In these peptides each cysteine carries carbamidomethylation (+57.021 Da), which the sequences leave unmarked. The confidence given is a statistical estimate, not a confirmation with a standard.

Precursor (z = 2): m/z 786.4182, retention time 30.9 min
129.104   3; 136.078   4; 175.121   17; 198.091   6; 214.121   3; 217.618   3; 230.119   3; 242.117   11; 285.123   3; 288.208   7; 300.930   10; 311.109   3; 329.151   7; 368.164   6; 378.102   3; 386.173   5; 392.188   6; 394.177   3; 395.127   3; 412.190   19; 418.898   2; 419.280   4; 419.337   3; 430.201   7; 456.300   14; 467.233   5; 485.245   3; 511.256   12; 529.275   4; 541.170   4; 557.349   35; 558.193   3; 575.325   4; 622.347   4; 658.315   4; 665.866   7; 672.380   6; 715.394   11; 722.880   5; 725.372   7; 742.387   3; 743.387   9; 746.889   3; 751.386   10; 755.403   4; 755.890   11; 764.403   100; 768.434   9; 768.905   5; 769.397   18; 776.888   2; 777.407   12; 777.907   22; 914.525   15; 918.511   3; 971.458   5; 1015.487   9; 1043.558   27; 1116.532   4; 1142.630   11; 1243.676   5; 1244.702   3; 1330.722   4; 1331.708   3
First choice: [Delta:H(2)C(2)]-TNSTVEKNDTPAIR
Probability: 85%
Other possibilities: none of these, probability 15%
Mods: an acetaldehyde adduct on the N-terminus; Taxon: Brochothrix thermosphacta; Order not fixed by the main ion series: K7-N8, P11-A12
Marked peaks:
- y1, 175.121
- a2, 214.121
- b2, 242.117
- y2, 288.208
- b3, 329.151
- b4-18, 412.190
- b4, 430.201
- y4, 456.300
- b5-18, 511.256
- b5, 529.275
- y5, 557.349
- y11(2+), 622.347
- b6, 658.315
- y12(2+), 665.866
- y6, 672.380
- y13(2+), 722.880
- y7-17, 769.397
- precursor-18(2+), 777.407
- precursor-17(2+), 777.907
- y8, 914.525
- b9, 1015.487
- y9, 1043.558
- b10, 1116.532
- y10, 1142.630
- y11, 1243.676
- y12, 1330.722

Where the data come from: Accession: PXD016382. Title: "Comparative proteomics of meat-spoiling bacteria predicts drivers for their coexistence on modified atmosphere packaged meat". Experimental condition: material: bacterial cells; medium: meat simulation medium; time: exponential growth phase. Cleavage enzyme: trypsin. The instrument was Q Exactive HF-X, and the fragmentation method was HCD.